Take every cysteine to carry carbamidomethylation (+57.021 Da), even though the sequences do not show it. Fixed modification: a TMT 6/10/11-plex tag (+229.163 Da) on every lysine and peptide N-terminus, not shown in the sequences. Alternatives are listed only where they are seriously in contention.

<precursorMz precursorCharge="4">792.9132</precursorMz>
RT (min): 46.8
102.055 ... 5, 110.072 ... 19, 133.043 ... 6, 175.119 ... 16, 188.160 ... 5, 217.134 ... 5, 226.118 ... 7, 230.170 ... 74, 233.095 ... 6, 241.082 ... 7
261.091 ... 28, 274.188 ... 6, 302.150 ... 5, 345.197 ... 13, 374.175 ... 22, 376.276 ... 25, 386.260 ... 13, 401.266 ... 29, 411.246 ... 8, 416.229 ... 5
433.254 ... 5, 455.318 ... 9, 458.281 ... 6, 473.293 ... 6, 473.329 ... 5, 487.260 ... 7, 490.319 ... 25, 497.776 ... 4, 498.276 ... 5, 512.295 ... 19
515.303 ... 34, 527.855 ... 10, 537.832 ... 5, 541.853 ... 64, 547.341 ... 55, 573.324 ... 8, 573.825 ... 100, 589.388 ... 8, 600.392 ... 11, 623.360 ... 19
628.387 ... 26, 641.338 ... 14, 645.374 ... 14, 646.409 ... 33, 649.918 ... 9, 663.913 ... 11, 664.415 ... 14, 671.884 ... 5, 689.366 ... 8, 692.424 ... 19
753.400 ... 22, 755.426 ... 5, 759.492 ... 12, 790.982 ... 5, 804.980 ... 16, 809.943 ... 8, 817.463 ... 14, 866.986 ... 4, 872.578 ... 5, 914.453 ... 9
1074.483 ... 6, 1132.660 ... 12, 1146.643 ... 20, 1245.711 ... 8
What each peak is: 175.119 y1 +R, 274.188 y2 +V, 411.246 y3 +H, 512.295 y4 +T, 641.338 y5 +E, 914.453 y7 +CL, 1074.483 y8 +C, 345.197 b1 +D, 458.281 b2 +L, 515.303 b3 +G, 628.387 b4 +I, 541.853 b6(2+) +PK, 663.913 b8(2+) +PF, 692.424 b9(2+) +G, 804.980 b11(2+) +PQ, 600.392 a4, 302.150 int. PFG, 102.055 imm. E, 110.072 imm. H, 133.043 imm. C(cam), 230.170 intact tag, 664.415 b8(2+)+i
Ranking:
- DLGIPKPFGPQVEEECCLETHVR (99%)
Monoisotopic mass: 3167.6149 Da; Precursor error: +2.8 ppm; Bond coverage: 15 of 22

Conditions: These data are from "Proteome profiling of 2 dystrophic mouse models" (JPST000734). Sample: Mus musculus. Conditions of this sample: strain: C57BL/6 background; material: tibialis anterior muscle; health: mixed: healthy and Duchenne muscular dystrophy models; time: 80 weeks of age; multiplexed genotypes: wild type, mdx, mdx52 (3 mice each); fraction: IEF fraction 58. The enzyme used for digestion was trypsin. Instrument: Q Exactive (fragmentation by HCD).